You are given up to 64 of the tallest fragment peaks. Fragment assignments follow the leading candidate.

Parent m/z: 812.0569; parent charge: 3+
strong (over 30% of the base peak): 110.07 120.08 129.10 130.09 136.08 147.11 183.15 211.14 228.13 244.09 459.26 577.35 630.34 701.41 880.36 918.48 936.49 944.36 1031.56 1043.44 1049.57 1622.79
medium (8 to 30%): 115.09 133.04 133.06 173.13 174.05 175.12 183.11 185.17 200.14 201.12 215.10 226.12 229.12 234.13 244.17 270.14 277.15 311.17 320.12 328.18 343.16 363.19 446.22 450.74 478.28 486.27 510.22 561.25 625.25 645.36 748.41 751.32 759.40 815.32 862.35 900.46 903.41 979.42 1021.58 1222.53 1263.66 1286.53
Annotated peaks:
918.48,b9-H2O
944.36,y7
110.07,imm(H)
147.11,y1
1031.56,b10-H2O
1049.57,b10
880.36,y7-CH4SO
244.09,int DQ
936.49,b9
129.10,y1-H2O
228.13,b2
577.35,b5
1043.44,y8
130.09,y1-NH3
1286.53,y10
478.28,b4
815.32,y6
363.19,y3
343.16,int VDQ
1222.53,y10-CH4SO
201.12,int SL
446.22,y4-CH4SO
510.22,y4
625.25,y5
183.11,int SL-H2O
200.14,a2
320.12,int EW[Trp->Kynurenin]
1263.66,b12
748.41,b7
215.10,int VD
1021.58,a10
229.12,int VE
751.32,y6-CH4SO
173.13,int SL-CO
561.25,y5-CH4SO
What it could be:
1) LNIHVGNTSLVDQVEW[Trp->Kynurenin]DM[Oxidation]SEK (90%)
PTMs: oxidation to kynurenine on W16 and oxidation on M18 | Monoisotopic mass: 2433.1482 Da | Mass error: +0.3 ppm | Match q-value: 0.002 | Order taken from the database: L1-N2, I3-H4, G6-N7, T8-S9, S19-E20

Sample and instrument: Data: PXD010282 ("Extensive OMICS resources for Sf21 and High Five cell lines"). The study covers Spodoptera frugiperda and Trichoplusia ni. Recorded for this sample: strain: Sf21; material: cells; extract: tryptic peptides, high pH reversed-phase prefractionated; method: MaxQuant Andromeda peak list, HCD FTMS. Peptides were generated by digestion with trypsin. Processing: isotope clusters collapsed and converted to charge 1; other peaks left as measured.